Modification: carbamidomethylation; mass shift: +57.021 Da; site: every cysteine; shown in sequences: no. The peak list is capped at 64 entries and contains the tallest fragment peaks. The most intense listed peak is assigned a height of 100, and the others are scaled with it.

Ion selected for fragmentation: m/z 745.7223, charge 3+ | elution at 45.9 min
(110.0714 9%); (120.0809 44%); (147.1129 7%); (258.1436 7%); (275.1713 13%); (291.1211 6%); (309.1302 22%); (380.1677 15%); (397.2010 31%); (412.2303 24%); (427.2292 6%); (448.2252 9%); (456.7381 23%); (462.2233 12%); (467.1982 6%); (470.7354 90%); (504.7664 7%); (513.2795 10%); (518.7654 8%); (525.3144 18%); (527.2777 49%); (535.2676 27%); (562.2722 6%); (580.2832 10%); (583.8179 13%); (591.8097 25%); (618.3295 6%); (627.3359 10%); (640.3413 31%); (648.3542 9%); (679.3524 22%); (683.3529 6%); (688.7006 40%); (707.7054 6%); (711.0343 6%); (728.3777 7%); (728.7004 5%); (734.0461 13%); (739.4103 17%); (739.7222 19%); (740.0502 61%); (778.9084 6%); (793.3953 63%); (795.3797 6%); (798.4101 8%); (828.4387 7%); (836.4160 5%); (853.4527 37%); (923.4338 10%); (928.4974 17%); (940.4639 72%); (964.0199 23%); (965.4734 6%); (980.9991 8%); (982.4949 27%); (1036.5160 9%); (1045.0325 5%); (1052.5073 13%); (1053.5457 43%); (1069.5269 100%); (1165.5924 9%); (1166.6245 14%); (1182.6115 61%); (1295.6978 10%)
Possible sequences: {"NGHASLVNFLLSENVDLHQK": "confident"}
PTMs: none
Calculated monoisotopic mass: 2234.1444 Da
Precursor mass error: +0.3 ppm
Explained intensity: 93%
Precursor neutral mass: 2234.145 Da
Order not fixed by the main ion series: none
Interpreted peaks: 1069.53 is y9, 470.74 is b9++, 940.46 is b9, 793.40 is b8, 740.05 is parent-NH3+++, 1182.61 is y10, 527.28 is b10++, 120.08 is immonium F, 1053.55 is b10, 688.70 is y18+++, 853.45 is y7, 640.34 is y5, 397.20 is b8++, 982.49 is y8, 535.27 is y9++, 591.81 is y10++, 412.23 is y3, 964.02 is y17++, 309.13 is b3, 679.35 is b7, 739.72 is parent-H2O+++, 525.31 is y4, 928.50 is y16++, 739.41 is y6, 380.17 is b4, 1166.62 is b11, 583.82 is b11++, 1052.51 is y9-NH3, 275.17 is y2, 462.22 is b9-NH3++, 1295.70 is y11, 580.28 is b6, 627.34 is b12++, 923.43 is b9-NH3, 1036.52 is b10-NH3, 110.07 is immonium H, 648.35 is y11++, 1165.59 is y10-NH3, 981.00 is b18++, 518.77 is b10-NH3++, 798.41 is b15++, 258.14 is y2-NH3, 147.11 is y1, 828.44 is y14++, 707.71 is y19+++, 562.27 is b6-H2O, 778.91 is y13++, 618.33 is b12-H2O++, 291.12 is b3-H2O, 965.47 is y8-NH3, 467.20 is b5, 427.23 is y7++, 1045.03 is b19++

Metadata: The sample: run type: standard. Fragmentation type: HCD. Sample: chemically synthesised peptides.